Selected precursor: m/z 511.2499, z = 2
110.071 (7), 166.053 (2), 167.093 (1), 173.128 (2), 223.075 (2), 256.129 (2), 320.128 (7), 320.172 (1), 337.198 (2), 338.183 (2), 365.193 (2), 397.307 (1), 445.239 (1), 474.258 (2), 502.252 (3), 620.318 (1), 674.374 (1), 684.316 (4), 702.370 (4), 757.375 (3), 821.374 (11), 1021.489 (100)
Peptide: SLHGLGHPGM[Oxidation] (confident)
Mods: oxidation on M10 | Elemental formula: C43H68N14O13S | Matched intensity: 94% | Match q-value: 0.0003 | Protein: Transcription factor AP-2-beta (TFAP2B, Q92481) | Taxon: Homo sapiens | Observed mass: 1020.485 Da | Stretches of unproven order: S1-L2, G4-H7
Identified fragments: {"1021.489": "parent", "821.374": "y8", "320.128": "y3", "110.071": "Imm-H", "684.316": "y7", "702.370": "b7", "757.375": "y8-CH4SO", "173.128": "a2", "223.075": "y2", "365.193": "internal HGLG", "256.129": "y3-CH4SO", "338.183": "b3", "166.053": "y1", "674.374": "a7", "620.318": "y7-CH4SO", "320.172": "b3-H2O"}

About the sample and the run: This sample is of Homo sapiens origin. Sample conditions: run type: fraction series; strain: SK-N-MC expressing HLA-A*02:01; material: cells; health: Ewing sarcoma; treatment: untreated; extract: HLA class I peptides (bb7.2 immunoprecipitation); fraction: 5. Data were acquired on peptides that had not been treated with a protease. Measured on Orbitrap Fusion.